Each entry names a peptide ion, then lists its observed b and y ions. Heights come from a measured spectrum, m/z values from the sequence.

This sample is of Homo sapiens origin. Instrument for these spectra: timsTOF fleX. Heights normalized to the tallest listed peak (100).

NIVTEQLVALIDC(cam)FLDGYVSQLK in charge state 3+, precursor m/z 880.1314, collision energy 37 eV
1. (388.255,55) "y3"
2. (428.250,33) "b4"
3. (475.287,62) "y4"
4. (574.356,54) "y5"
5. (665.329,66) "y11(2+)"
6. (685.352,23) "b6"
7. (737.419,47) "y6"
8. (794.441,100) "y7"
9. (798.436,55) "b7"
10. (835.927,68) "y14(2+)"
11. (897.504,41) "b8"
12. (909.468,52) "y8"
13. (968.541,71) "b9"
14. (1022.552,46) "y9"
15. (1081.625,14) "b10"
16. (1169.620,40) "y10"
17. (1194.709,12) "b11"
18. (1329.651,24) "y11"
19. (1444.678,24) "y12"

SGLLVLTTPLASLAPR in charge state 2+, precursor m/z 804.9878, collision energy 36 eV
1. (258.145,56) "b3"
2. (371.229,49) "b4"
3. (470.297,67) "b5"
4. (583.381,48) "b6"
5. (614.362,96) "y6"
6. (684.429,62) "b7"
7. (727.446,75) "y7"
8. (785.477,90) "b8"
9. (824.499,93) "y8"
10. (925.547,100) "y9"
11. (1026.594,30) "y10"
12. (1139.678,36) "y11"
13. (1238.747,37) "y12"

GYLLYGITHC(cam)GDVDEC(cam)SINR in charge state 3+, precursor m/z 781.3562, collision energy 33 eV
1. (334.176,46) "b3"
2. (447.260,27) "b4"
3. (489.278,20) "y4"
4. (496.727,89) "y8(2+)"
5. (610.324,44) "b5"
6. (649.309,42) "y5"
7. (667.345,29) "b6"
8. (731.296,58) "y12(2+)"
9. (778.351,46) "y6"
10. (780.429,31) "b7"
11. (781.820,32) "y13(2+)"
12. (838.362,31) "y14(2+)"
13. (866.872,48) "y15(2+)"
14. (893.378,13) "y7"
15. (927.395,33) "b16(2+)"
16. (948.404,52) "y16(2+)"
17. (992.447,6) "y8"
18. (1004.946,100) "y17(2+)"
19. (1061.488,42) "y18(2+)"
20. (1107.474,6) "y9"
21. (1164.495,26) "y10"
22. (1324.526,14) "y11"
23. (1350.615,5) "b12"
24. (1461.585,31) "y12"

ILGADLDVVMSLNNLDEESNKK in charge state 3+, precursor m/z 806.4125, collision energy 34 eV
1. (470.261,46) "b5"
2. (476.283,25) "y4"
3. (583.345,34) "b6"
4. (595.786,47) "y10(2+)"
5. (605.325,59) "y5"
6. (695.844,22) "y12(2+)"
7. (797.440,37) "b8"
8. (810.898,56) "y14(2+)"
9. (849.395,44) "y7"
10. (860.433,58) "y15(2+)"
11. (896.509,56) "b9"
12. (917.946,61) "y16(2+)"
13. (974.488,52) "y17(2+)"
14. (1032.002,55) "y18(2+)"
15. (1067.520,63) "y19(2+)"
16. (1076.522,10) "y9"
17. (1096.031,84) "y20(2+)"
18. (1114.581,20) "b11"
19. (1152.573,100) "y21(2+)"

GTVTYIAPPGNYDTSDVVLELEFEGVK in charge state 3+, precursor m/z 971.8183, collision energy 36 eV
1. (303.203,43) "y3"
2. (432.245,54) "y4"
3. (522.256,67) "b5"
4. (579.314,56) "y5"
5. (581.821,37) "y10(2+)"
6. (635.340,38) "b6"
7. (706.377,79) "b7"
8. (708.356,92) "y6"
9. (803.430,29) "b8"
10. (821.440,61) "y7"
11. (900.483,45) "b9"
12. (950.483,59) "y8"
13. (957.504,46) "b10"
14. (1056.013,62) "y19(2+)"
15. (1063.567,44) "y9"
16. (1071.547,36) "b11"
17. (1104.539,100) "y20(2+)"
18. (1140.057,22) "y21(2+)"
19. (1162.635,22) "y10"
20. (1196.600,35) "y22(2+)"
21. (1234.610,43) "b12"
22. (1450.685,26) "b14"
23. (1537.717,52) "b15"

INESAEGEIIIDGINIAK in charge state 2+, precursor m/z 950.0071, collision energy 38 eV
1. (444.209,62) "b4"
2. (445.277,100) "y4"
3. (615.382,55) "y6"
4. (644.289,44) "b6"
5. (701.310,40) "b7"
6. (730.409,32) "y7"
7. (830.353,70) "b8"
8. (843.493,74) "y8"
9. (943.437,69) "b9"
10. (956.578,79) "y9"
11. (1056.521,47) "b10"
12. (1069.662,57) "y10"
13. (1169.605,61) "b11"
14. (1198.704,44) "y11"
15. (1255.726,70) "y12"
16. (1284.632,13) "b12"
17. (1384.768,55) "y13"
18. (1542.837,71) "y15"
19. (1681.864,49) "b16"

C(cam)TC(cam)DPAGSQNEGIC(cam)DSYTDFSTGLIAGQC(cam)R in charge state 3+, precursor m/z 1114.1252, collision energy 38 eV
1. (463.208,53) "y3"
2. (520.230,81) "y4"
3. (531.772,97) "y10(2+)"
4. (537.143,27) "b4"
5. (591.267,100) "y5"
6. (704.351,47) "y6"
7. (705.233,20) "b6"
8. (762.255,88) "b7"
9. (817.435,37) "y7"
10. (849.287,36) "b8"
11. (874.456,57) "y8"
12. (975.504,43) "y9"
13. (977.345,38) "b9"
14. (1060.972,70) "y19(2+)"
15. (1062.536,32) "y10"
16. (1091.388,11) "b10"
17. (1125.494,67) "y20(2+)"
18. (1324.631,44) "y12"
19. (1390.536,37) "b13"
20. (1402.616,57) "y26(2+)"

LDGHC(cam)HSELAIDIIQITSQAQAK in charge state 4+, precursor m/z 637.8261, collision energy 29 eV
1. (525.227,43) "b9(2+)"
2. (545.304,35) "y5"
3. (560.746,51) "b10(2+)"
4. (617.288,31) "b11(2+)"
5. (632.336,63) "y6"
6. (674.801,100) "b12(2+)"
7. (720.288,35) "b6"
8. (731.343,35) "b13(2+)"
9. (733.384,31) "y7"
10. (787.885,32) "b14(2+)"
11. (846.468,20) "y8"
12. (936.363,7) "b8"
13. (958.980,51) "b17(2+)"
14. (974.527,27) "y9"
15. (1049.447,18) "b9"
16. (1348.595,8) "b12"
17. (1461.679,25) "b13"

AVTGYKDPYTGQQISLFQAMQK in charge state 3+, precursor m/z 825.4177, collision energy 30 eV
1. (406.212,15) "y3"
2. (477.249,15) "y4"
3. (492.245,21) "b5"
4. (548.769,39) "b10(2+)"
5. (577.280,22) "b11(2+)"
6. (597.321,47) "y10(2+)"
7. (605.308,16) "y5"
8. (620.340,10) "b6"
9. (641.309,28) "b12(2+)"
10. (661.350,47) "y11(2+)"
11. (689.861,4) "y12(2+)"
12. (705.338,35) "b13(2+)"
13. (735.367,15) "b7"
14. (740.385,22) "y13(2+)"
15. (752.376,100) "y6"
16. (761.880,37) "b14(2+)"
17. (805.396,27) "b15(2+)"
18. (832.420,6) "b8"
19. (861.938,26) "b16(2+)"
20. (865.460,22) "y7"
21. (870.443,14) "y15(2+)"
22. (927.956,22) "y16(2+)"
23. (935.473,10) "b17(2+)"
24. (952.492,16) "y8"
25. (992.004,22) "y17(2+)"
26. (995.483,39) "b9"
27. (999.502,14) "b18(2+)"
28. (1035.021,21) "b19(2+)"
29. (1065.576,14) "y9"
30. (1073.536,22) "y18(2+)"
31. (1096.531,13) "b10"
32. (1100.541,22) "b20(2+)"
33. (1152.570,25) "y20(2+)"
34. (1153.552,42) "b11"
35. (1164.570,35) "b21(2+)"
36. (1193.635,9) "y10"
37. (1281.611,4) "b12"

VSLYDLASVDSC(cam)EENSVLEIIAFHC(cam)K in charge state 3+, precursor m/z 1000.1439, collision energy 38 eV
1. (444.202,75) "y3"
2. (578.282,35) "b5"
3. (762.403,57) "b7"
4. (849.435,53) "b8"
5. (948.504,34) "b9"
6. (1025.964,97) "y17(2+)"
7. (1063.531,35) "b10"
8. (1075.498,57) "y18(2+)"
9. (1119.014,56) "y19(2+)"
10. (1154.533,100) "y20(2+)"
11. (1268.588,35) "y22(2+)"
12. (1350.120,68) "y23(2+)"
13. (1559.789,87) "y13"